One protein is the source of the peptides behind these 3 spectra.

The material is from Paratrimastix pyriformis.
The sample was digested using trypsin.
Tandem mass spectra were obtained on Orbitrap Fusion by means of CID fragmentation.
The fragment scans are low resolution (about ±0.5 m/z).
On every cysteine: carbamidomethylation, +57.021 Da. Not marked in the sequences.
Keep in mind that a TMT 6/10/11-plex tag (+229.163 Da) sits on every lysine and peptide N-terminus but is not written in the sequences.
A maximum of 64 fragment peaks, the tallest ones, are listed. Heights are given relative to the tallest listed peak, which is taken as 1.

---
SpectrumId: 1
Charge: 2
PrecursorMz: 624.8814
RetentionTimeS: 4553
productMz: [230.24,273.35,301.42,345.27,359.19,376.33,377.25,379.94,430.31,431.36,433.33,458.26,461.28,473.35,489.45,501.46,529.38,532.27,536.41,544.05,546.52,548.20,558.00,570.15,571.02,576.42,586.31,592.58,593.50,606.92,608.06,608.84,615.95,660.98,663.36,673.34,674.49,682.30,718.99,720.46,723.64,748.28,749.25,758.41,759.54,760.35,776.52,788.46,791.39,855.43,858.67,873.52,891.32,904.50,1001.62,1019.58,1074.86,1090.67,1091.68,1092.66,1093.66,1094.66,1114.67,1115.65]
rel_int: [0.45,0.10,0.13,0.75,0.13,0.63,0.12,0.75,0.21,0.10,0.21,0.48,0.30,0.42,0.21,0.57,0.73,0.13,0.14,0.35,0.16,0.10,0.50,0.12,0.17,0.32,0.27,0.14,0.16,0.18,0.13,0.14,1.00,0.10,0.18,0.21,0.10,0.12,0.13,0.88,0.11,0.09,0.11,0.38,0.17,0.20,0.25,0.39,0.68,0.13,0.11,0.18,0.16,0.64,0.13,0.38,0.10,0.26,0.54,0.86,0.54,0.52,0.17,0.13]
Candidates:
#1 DLAGSSLK, probability 0.99
Annotated peaks: 345.27 -> b1 | 376.33 -> y1 | 377.25 -> y1+i | 430.31 -> a2 | 458.26 -> b2 | 489.45 -> y2 | 501.46 -> a3 | 529.38 -> b3 | 576.42 -> y3 | 586.31 -> b4 | 615.95 -> parent-H2O²⁺ | 663.36 -> y4 | 673.34 -> b5 | 674.49 -> b5+i | 720.46 -> y5 | 760.35 -> b6 | 791.39 -> y6 | 855.43 -> b7-H2O | 873.52 -> b7 | 904.50 -> y7

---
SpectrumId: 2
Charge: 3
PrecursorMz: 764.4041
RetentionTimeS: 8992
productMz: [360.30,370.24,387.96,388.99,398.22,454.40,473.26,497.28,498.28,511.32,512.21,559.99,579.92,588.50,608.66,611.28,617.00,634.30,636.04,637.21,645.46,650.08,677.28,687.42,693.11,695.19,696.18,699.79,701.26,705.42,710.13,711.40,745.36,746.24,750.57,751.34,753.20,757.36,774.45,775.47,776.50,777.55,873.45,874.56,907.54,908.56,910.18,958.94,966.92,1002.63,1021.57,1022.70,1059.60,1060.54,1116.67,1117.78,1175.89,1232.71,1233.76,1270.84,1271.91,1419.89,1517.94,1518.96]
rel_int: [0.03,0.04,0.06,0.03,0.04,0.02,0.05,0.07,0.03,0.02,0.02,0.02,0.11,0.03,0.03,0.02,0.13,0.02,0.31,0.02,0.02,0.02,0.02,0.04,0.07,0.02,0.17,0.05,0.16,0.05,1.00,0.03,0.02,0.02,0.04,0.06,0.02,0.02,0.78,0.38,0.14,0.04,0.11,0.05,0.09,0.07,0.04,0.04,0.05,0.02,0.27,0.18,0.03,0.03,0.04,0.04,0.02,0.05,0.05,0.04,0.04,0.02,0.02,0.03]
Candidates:
#1 VAYAAAMNPGGWVPGFLANR, probability 0.99
Annotated peaks: 360.30 -> y3 | 473.26 -> y4 | 588.50 -> b10²⁺ | 617.00 -> b11²⁺ | 634.30 -> b4 | 636.04 -> y12²⁺ | 687.42 -> b5-H2O | 693.11 -> y13²⁺ | 701.26 -> b12-H2O²⁺ or b12-NH3²⁺ | 705.42 -> b5 | 710.13 -> b12²⁺ | 774.45 -> y7 | 775.47 -> y7+i | 873.45 -> y8 | 874.56 -> y8+i | 907.54 -> b7 | 910.18 -> b16²⁺ | 1021.57 -> b8 | 1022.70 -> b8+i | 1059.60 -> y9 | 1116.67 -> y10 | 1117.78 -> y10+i | 1232.71 -> b11 | 1270.84 -> y12 | 1271.91 -> y12+i | 1517.94 -> b13 | 1518.96 -> b13+i

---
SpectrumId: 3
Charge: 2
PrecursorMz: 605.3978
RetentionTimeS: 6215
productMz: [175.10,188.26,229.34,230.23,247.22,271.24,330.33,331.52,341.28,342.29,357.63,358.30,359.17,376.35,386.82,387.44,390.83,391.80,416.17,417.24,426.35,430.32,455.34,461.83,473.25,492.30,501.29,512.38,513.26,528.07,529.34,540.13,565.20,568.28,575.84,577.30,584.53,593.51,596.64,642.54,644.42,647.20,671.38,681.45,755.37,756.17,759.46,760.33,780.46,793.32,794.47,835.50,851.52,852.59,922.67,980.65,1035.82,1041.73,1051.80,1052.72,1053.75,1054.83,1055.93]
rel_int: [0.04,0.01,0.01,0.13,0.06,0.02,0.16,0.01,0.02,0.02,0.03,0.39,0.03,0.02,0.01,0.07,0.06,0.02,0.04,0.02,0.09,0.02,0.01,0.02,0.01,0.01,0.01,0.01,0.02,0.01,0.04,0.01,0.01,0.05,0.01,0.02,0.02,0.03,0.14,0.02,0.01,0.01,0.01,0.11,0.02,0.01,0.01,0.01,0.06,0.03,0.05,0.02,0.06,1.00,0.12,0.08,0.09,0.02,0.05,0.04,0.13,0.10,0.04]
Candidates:
#1 QPLIVAALR, probability 0.99
Annotated peaks: 175.10 -> y1 | 271.24 -> y2-NH3 | 330.33 -> a1 | 342.29 -> y3-NH3 | 358.30 -> b1 | 430.32 -> y4 | 529.34 -> y5 | 568.28 -> b3 | 596.64 -> parent-H2O²⁺ | 642.54 -> y6 | 681.45 -> b4 | 780.46 -> b5 | 851.52 -> b6 | 852.59 -> y8 | 922.67 -> b7 | 1035.82 -> b8

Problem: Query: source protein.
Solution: START domain-containing protein (PAPYR_6542, A0ABQ8UKN4).

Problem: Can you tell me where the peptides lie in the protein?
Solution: DLAGSSLK (36-43), VAYAAAMNPGGWVPGFLANR (158-177), QPLIVAALR (182-190).

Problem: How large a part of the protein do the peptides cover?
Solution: Together they cover 37 out of 196 residues (19%).